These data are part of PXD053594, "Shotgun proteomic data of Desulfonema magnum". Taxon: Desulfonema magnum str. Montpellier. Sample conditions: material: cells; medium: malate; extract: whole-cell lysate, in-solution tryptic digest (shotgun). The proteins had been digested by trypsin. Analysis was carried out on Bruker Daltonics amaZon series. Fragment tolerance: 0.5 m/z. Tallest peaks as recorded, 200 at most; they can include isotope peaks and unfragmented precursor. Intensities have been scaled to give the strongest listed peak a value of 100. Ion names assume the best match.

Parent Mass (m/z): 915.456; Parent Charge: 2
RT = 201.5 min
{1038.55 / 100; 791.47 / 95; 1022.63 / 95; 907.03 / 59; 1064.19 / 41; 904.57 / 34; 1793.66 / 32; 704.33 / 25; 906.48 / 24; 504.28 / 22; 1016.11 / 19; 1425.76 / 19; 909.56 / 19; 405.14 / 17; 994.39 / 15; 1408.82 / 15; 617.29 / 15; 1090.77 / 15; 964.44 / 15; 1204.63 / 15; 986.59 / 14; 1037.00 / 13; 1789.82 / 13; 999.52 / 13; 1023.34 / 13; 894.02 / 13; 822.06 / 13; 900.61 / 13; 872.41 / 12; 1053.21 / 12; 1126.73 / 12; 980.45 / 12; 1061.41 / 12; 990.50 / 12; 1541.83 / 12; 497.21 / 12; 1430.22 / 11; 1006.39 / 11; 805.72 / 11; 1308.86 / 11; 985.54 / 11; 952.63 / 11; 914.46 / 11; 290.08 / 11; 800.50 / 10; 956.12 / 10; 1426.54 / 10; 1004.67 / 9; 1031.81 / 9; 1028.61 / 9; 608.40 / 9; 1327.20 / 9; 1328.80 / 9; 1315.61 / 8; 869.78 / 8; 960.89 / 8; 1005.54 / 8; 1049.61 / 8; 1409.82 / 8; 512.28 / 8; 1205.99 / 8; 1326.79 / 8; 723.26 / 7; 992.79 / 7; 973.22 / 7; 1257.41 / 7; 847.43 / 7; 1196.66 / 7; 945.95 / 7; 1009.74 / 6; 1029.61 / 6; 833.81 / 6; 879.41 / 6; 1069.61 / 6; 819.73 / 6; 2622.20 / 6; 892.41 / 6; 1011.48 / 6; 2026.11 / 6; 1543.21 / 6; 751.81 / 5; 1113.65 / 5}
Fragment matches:
- y2, 290.08
- y3, 405.14
- b5, 497.21
- y4, 504.28
- b6-H2O, 608.40
- y5, 617.29
- y6, 704.33
- b7-NH3, 723.26
- y7, 791.47
- y8, 904.57
- precursor-H2O^2+, 906.48
- b8-NH3, 909.56
- a9, 1011.48
- b9-NH3, 1022.63
- y9, 1090.77
- b10, 1126.73
- b11-NH3, 1196.66
- y10, 1204.63
- b12-H2O, 1308.86
- y11-H2O, 1315.61
- b12, 1326.79
- b13-NH3, 1408.82
- b13-NH3 isotope, 1409.82
- b13, 1425.76
Suggested sequence: GLNVLENWISSLVDDR, probability 0.99
Modifications: none
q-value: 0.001
Neutral mass: 1828.897 Da